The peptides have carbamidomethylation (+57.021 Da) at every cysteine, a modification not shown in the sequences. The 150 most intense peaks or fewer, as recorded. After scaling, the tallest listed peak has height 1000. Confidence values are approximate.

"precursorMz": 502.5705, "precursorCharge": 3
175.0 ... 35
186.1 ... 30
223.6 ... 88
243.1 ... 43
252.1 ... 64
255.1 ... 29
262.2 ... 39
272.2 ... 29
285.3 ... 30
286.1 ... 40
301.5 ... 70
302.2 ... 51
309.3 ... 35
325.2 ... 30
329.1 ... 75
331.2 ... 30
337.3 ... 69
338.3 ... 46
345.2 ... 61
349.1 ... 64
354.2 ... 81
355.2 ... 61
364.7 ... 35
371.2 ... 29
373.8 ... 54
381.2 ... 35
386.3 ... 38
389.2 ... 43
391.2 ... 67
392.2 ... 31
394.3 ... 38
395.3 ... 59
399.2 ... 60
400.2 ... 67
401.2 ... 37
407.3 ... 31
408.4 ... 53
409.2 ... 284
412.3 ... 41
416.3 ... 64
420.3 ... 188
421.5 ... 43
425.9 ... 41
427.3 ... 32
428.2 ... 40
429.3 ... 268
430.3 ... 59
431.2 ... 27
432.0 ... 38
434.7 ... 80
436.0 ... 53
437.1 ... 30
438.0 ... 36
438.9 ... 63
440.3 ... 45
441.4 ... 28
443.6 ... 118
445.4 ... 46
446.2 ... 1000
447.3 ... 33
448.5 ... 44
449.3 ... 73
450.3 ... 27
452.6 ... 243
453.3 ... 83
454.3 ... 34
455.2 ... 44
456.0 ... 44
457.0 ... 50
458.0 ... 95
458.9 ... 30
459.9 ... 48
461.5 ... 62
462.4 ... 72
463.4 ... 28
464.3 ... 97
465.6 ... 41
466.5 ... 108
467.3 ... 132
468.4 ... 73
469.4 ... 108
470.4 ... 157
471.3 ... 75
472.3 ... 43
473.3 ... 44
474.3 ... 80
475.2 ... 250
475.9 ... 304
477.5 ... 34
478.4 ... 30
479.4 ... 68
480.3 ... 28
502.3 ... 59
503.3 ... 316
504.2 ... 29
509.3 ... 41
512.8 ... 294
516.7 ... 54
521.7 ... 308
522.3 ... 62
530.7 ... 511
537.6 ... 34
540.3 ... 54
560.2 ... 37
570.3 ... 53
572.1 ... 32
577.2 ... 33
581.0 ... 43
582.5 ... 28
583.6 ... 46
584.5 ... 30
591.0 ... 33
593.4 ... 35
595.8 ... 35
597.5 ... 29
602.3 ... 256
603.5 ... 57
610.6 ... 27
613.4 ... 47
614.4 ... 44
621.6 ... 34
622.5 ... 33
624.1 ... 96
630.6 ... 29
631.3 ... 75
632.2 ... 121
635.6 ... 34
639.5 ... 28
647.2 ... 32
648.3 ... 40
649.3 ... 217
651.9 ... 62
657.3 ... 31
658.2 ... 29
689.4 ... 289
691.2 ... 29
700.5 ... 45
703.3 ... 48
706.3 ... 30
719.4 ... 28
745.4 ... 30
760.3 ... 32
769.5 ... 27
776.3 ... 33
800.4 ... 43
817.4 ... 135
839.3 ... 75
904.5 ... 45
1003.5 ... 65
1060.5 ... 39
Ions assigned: 446.2 y4, 530.7 b11^2, 521.7 b11-H2O^2, 689.4 y7, 409.2 b8^2, 429.3 y9^2 or y4-NH3, 602.3 y6, 452.6 b9^2, 649.3 b6, 420.3 y9-H2O^2, 817.4 b8, 632.2 b6-NH3, 223.6 y4^2, 1003.5 b10, 349.1 y3, 904.5 b9, 262.2 y2, 1060.5 b11, 447.3 y4+i
Interpretation: GKDSTCPASVGPSSR (prob. 0.99)
Modified residues: only the fixed ones
Mass error: -2.9 ppm
Protein match: BTB/POZ domain-containing protein 8 (Btbd8, D3YUB6)
Position in protein: 704-718
Species: Mus musculus
Precursor neutral mass: 1504.690 Da

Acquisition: The study's record names Mus musculus and Rattus norvegicus. Sample conditions: method: Orbitrap Elite, nanoLC-MS/MS, CID top-10, positive; genotype: Noelin-1/2/3 triple knockout; treatment: affinity purification with anti-GluA1-4 antibody mix. The digesting enzyme was trypsin. For these spectra the fragmentation method was CID. Fragments were measured at unit resolution, so match them within 0.5 m/z.